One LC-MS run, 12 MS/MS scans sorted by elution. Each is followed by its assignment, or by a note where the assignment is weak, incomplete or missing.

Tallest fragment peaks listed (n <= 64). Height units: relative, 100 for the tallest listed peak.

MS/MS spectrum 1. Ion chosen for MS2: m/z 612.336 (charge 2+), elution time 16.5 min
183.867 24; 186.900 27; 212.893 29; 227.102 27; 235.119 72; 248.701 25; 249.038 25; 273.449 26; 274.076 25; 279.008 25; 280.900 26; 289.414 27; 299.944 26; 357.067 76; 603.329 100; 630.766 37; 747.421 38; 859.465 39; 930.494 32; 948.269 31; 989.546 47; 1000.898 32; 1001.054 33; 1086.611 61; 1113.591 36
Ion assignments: precursor-H2O(2+) 603.329; b2 235.119; y10 1086.611; y9 989.546; b8-H2O 859.465; y7 747.421; b9-H2O 930.494; internal PE 227.102
Possible identities:
#1 HPEILSSIAEK [90%]
Share of listed intensity explained: 44%
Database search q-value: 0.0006

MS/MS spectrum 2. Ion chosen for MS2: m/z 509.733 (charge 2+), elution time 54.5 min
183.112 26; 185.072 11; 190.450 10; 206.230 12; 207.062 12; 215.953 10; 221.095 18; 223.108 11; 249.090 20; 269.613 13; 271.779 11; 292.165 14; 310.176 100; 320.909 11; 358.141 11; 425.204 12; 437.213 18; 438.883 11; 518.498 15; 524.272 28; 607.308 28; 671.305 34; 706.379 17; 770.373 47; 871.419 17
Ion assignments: y2 310.176; y6 770.373; y5 671.305; y5-CH4SO 607.308; y4 524.272; b2 249.090; a2 221.095; y7 871.419; y6-CH4SO 706.379; y2-H2O 292.165; y3 425.204
Possible identities:
#1 M(+15.99)TVM(+15.99)VDYK [99%]
Share of listed intensity explained: 65%
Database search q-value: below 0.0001

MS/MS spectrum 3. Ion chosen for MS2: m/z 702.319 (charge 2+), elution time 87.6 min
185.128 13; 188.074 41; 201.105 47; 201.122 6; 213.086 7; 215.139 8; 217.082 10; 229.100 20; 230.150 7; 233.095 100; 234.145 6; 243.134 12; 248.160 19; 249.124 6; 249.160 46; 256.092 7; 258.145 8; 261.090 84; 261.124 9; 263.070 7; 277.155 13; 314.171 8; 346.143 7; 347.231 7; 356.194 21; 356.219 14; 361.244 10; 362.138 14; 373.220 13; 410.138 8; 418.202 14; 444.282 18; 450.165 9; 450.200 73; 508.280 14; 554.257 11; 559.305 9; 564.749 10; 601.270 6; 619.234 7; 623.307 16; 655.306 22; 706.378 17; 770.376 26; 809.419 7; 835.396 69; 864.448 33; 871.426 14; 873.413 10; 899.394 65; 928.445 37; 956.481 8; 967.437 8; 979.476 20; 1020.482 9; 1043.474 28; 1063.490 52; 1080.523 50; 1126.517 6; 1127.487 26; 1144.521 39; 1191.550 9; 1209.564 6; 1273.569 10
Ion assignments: y7(2+) 450.200; y7-CH4SO 835.396; y7 899.394; y9-CH4SO 1063.490; a2 249.160; y9 1127.487; y5 655.306; b3-H2O 356.194; y7-CH4SO(2+) 418.202; b2 277.155; y4 554.257; b8-CH4SO 873.413; internal PM(+15.99)T 346.143
Possible identities:
#1 LYPMPM(+15.99)TSYER [90%]
Share of listed intensity explained: 32%
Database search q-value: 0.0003
Likely interfering peptide: METDGTFDM(+15.99)ITK/2 at m/z 702.81, with y2 248.160; b2 261.090; y3 361.244; b3 362.138; y4 508.280; y5 623.307; y6 770.376; y7 871.426; y8 928.445; y9 1043.474; y10 1144.521; y11 1273.569

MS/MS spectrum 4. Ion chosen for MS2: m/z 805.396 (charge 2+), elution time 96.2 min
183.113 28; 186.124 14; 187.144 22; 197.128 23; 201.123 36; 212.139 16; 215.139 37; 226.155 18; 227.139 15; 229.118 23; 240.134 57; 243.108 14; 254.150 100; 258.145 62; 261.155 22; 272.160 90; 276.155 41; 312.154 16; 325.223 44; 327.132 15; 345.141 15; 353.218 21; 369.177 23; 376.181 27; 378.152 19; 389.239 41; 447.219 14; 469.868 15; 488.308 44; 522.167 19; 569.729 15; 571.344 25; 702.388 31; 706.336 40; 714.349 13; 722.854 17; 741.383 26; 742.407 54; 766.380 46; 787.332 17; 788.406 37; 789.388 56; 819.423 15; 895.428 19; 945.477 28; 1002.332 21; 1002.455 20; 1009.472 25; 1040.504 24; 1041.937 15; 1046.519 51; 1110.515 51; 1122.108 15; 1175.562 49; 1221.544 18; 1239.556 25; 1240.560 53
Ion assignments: b3-H2O 254.150; b3 272.160; y2-H2O 258.145; y9 1110.515; y9-CH4SO 1046.519; y10-CH4SO 1175.562; y6 766.380; y4 488.308; y2 276.155; y3 389.239; y6-CH4SO 702.388; y5-CH4SO 571.344; y10 1239.556; y8 1009.472; b4-H2O 353.218; y7 895.428; internal MM(+15.99)V 378.152; internal NEMM(+15.99) 522.167; b11 1221.544; internal ETN 345.141; internal ETN-H2O 327.132
Possible identities:
#1 IGTVETNEMM(+15.99)VIEK [50%]
#2 IGTVETNEM(+15.99)MVIEK [45%]
The peaks do not settle the modification site.
Likely interfering peptide: ITLGANGYIGTTADGGK/2 at m/z 804.91, with b2 215.139; y3 261.155; y4 376.181; y5 447.219; y8 706.336; y9 819.423

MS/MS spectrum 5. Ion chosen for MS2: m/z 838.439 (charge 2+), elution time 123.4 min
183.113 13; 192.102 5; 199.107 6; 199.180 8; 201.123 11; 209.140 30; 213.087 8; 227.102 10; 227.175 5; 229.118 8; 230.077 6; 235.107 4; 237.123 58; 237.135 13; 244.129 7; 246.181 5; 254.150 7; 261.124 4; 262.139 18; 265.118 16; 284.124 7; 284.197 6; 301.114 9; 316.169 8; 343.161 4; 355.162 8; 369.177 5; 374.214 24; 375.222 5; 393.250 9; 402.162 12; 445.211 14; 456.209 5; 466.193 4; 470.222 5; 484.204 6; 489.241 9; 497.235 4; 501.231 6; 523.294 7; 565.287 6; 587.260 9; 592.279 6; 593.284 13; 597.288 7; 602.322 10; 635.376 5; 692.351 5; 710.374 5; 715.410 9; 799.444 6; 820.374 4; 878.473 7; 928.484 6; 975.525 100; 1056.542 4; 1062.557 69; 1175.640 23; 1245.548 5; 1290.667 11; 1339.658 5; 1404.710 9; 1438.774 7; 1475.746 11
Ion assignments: y8 975.525; y9 1062.557; y3 374.214; y10 1175.640; b2-H2O 183.113; internal TAND 402.162; b2 201.123; y11 1290.667; y13 1475.746; y5 602.322; internal AND 301.114; y4 489.241; y6 715.410; y12 1404.710; internal DL 229.118; internal LL-CO 199.180; b6-NH3 597.288; b3-H2O 254.150; y7 878.473; b5-NH3 484.204; internal ND 230.077; b5 501.231; b4-NH3 369.177; internal LL 227.175; internal NDL 343.161; internal PY 261.124; b10-H2O 1056.542
Possible identities:
#1 VTANDLSPYLLDQAR [99%]
Share of listed intensity explained: 54%
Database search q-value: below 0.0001

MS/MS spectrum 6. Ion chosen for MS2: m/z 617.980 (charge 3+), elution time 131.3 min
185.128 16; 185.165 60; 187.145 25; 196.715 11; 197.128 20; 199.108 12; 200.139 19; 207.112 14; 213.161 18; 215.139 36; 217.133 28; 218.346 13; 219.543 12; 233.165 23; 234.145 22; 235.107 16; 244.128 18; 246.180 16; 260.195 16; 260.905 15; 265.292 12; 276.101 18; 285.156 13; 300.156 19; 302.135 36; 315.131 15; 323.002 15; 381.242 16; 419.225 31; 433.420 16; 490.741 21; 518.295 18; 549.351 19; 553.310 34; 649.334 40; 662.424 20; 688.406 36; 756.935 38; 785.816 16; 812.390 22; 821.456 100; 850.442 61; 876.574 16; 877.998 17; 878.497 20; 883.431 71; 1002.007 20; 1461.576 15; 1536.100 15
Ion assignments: y8 883.431; y6 649.334; b2 215.139; y4 419.225; a2 187.145; y2 234.145; y7 812.390; b2-H2O 197.128; y5 518.295; internal DAQ 315.131; internal QVG 285.156
Possible identities:
#1 LTDAQVGNAVAYMVGQSK [90%]
Share of listed intensity explained: 26%
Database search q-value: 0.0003

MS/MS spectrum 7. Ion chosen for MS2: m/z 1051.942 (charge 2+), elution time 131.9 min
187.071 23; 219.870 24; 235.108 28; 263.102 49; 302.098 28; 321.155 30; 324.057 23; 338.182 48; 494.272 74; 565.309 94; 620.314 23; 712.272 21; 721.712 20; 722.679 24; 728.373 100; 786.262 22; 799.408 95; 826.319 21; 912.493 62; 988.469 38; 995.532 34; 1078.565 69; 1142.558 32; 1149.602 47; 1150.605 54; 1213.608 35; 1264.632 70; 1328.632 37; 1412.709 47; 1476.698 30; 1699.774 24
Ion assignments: y6 728.373; y7 799.408; y5 565.309; y4 494.272; y8 912.493; b2 263.102; y2 338.182; y12-CH4SO 1328.632; y11-CH4SO 1213.608; y9-CH4SO 995.532; y10-CH4SO 1142.558; y2-NH3 321.155; a2 235.108; internal DGE 302.098; internal GE 187.071
Possible identities:
#1 FDDGEFDAM(+15.99)M(+15.99)LAYAGVYR [90%]
Share of listed intensity explained: 58%
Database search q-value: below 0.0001

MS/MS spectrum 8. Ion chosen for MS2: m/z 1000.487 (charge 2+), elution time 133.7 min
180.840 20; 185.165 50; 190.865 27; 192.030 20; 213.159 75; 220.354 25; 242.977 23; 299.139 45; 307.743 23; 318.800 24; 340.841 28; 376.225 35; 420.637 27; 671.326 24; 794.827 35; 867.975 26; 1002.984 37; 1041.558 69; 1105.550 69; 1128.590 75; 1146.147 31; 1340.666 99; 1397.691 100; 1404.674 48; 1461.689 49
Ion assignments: y13-CH4SO 1397.691; y12-CH4SO 1340.666; y10-CH4SO 1128.590; b2 213.159; y9 1105.550; y9-CH4SO 1041.558; a2 185.165; y13 1461.689; y12 1404.674; b3 376.225
Possible identities:
#1 VLYYGPDSPETLM(+15.99)TELR [90%]
Share of listed intensity explained: 62%
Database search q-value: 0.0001

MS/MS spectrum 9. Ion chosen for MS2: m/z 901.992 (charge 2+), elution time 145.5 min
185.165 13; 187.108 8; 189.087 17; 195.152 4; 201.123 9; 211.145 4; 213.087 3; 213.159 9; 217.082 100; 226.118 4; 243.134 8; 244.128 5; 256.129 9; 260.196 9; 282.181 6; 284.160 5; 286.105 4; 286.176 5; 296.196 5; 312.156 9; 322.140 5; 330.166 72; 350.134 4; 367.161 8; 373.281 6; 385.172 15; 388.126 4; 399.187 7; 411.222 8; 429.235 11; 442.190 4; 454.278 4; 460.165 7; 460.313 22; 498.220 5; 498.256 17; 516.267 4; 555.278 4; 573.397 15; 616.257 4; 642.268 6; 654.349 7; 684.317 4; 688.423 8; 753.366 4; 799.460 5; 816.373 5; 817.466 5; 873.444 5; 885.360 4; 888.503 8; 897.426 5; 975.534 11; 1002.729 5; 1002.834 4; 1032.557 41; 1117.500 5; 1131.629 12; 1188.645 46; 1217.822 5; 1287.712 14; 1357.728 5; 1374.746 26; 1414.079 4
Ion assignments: b2 217.082; b3 330.166; y12 1188.645; y10 1032.557; y14 1374.746; y4 460.313; b5-H2O 498.256; a2 189.087; y5 573.397; y13 1287.712; internal LV-CO 185.165; y11 1131.629; y9 975.534; b4 429.235; y2 260.196; internal IS 201.123; internal LV 213.159; b3-H2O 312.156; y8 888.503; internal VS 187.108; b4-H2O 411.222; y6 688.423; internal EL 243.134; b7-H2O 654.349; y3 373.281; internal SVG 244.128; y7 817.466; y14-NH3 1357.728; y7-H2O 799.460; internal VSV 286.176; b5 516.267; internal SVG-H2O 226.118
Possible identities:
#1 SELVSVGVGSAEDISLLK [99%]
Share of listed intensity explained: 76%
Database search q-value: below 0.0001

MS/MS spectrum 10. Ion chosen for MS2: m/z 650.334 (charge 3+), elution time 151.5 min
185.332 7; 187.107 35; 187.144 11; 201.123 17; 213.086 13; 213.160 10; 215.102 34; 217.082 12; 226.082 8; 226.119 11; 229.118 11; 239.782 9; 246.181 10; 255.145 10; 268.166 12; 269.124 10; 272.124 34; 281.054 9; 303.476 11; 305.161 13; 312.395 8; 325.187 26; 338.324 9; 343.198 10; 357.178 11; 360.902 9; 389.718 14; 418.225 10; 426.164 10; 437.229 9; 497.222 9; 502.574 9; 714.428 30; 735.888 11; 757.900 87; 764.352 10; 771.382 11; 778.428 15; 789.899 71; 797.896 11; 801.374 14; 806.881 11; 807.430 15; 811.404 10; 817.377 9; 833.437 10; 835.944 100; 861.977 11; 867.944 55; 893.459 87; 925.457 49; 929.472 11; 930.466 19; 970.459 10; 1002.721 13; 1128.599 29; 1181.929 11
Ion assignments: y14-CH4SO(2+) 835.944; y12-CH4SO(2+) 757.900; y15-CH4SO(2+) 893.459; y12(2+) 789.899; y14(2+) 867.944; y15(2+) 925.457; a2 187.107; b2 215.102; b3 272.124; y6-CH4SO 714.428; y9-CH4SO 1128.599; y6 778.428; y6(2+) 389.718; y2-NH3 305.161
Possible identities:
#1 VDGVTERPMWPM(+15.99)IVFR [90%]
Share of listed intensity explained: 58%
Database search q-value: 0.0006

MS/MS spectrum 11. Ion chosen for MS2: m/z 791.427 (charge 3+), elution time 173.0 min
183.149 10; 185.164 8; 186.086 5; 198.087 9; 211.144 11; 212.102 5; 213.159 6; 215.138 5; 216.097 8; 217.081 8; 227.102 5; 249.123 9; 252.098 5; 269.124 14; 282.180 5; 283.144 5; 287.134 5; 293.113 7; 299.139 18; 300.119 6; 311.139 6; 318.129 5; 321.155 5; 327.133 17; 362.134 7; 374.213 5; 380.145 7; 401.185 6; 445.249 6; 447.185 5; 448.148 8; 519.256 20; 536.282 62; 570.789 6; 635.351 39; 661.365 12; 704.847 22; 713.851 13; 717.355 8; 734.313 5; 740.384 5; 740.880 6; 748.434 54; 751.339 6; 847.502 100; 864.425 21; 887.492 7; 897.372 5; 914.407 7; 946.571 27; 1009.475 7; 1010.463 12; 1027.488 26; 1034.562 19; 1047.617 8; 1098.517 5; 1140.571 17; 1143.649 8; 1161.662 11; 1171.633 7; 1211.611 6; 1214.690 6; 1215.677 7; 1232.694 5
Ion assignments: y7 847.502; y4 536.282; y6 748.434; y5 635.351; y8 946.571; b9 1027.488; b8 864.425; y4-NH3 519.256; b10 1140.571; internal ANT-H2O 269.124; b9-NH3 1010.463; y10 1161.662; b2 211.144; a2 183.149; internal NT-H2O 198.087; b7 717.355; y10-H2O 1143.649; internal VL-CO 185.164; y9 1047.617; internal NT 216.097; b9-H2O 1009.475; y11-NH3 1215.677; internal VL 213.159; b11 1211.611; internal FY 311.139; y11-H2O 1214.690; internal ANT 287.134; internal FY-CO 283.144; internal AN 186.086; b3 282.180; y11 1232.694; y2-NH3 321.155
Possible identities:
#1 LPASYANFYIANTVVLVPTYR [99%]
Share of listed intensity explained: 68%
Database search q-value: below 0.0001

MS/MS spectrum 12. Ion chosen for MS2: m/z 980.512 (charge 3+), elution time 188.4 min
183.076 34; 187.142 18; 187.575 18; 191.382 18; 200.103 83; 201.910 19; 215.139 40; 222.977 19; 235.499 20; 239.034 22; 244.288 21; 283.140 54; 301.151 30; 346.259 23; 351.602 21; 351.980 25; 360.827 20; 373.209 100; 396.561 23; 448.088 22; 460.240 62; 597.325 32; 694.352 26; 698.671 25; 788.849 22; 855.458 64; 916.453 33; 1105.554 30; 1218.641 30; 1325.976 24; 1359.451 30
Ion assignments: y3 373.209; b2 200.103; y8 855.458; y4 460.240; b3-H2O 283.140; internal TI 215.139; b2-NH3 183.076; b3 301.151; y11 1218.641; y10 1105.554; internal TI-CO 187.142
Possible identities:
#1 AQTISALTELLSGIDHALYSPGQISPEK [90%]
Share of listed intensity explained: 54%
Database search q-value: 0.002

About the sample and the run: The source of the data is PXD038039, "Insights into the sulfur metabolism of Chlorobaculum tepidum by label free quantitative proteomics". This one is from Chlorobaculum tepidum TLS. Conditions of this sample: material: whole cell lysate; time: 20 hours post incubation. The sample was digested using trypsin. The spectra were recorded with HCD fragmentation.